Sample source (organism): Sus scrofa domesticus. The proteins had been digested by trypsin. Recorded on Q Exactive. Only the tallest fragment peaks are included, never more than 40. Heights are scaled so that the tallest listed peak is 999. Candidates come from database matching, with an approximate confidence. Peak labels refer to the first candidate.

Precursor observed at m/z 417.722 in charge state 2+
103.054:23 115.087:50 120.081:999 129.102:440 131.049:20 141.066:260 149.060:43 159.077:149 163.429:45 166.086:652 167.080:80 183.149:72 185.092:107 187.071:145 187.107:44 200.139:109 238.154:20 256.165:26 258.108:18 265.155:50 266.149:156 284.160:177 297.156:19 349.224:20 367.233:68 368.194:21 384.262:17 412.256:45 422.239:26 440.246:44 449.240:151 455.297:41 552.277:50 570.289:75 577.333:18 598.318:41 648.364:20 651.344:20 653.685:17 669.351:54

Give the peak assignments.
166.086 y1 +F; 265.155 y2 +V; 449.240 y4 +PS; 577.333 y5 +K; 648.364 y6 +A; 187.071 b2 +AD; 258.108 b3 +A; 570.289 b6 +KPS; 669.351 b7 +V; 368.194 b4-H2O; 185.092 b4-NH3^2; 552.277 b6-H2O; 651.344 b7-H2O; 159.077 a2; 187.107 SV internal; 200.139 AK internal; 266.149 PSV-H2O internal; 284.160 PSV internal; 412.256 KPSV internal; 120.081 immonium F

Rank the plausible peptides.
{"ADAKPSVF": "almost certain"}

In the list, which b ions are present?
b2, b3, b6 and b7.

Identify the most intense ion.
m/z: 120.081 | Ion: immonium F | Description: the immonium ion of phenylalanine

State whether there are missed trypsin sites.
It has none.

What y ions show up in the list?
y1, y2, y4, y5 and y6.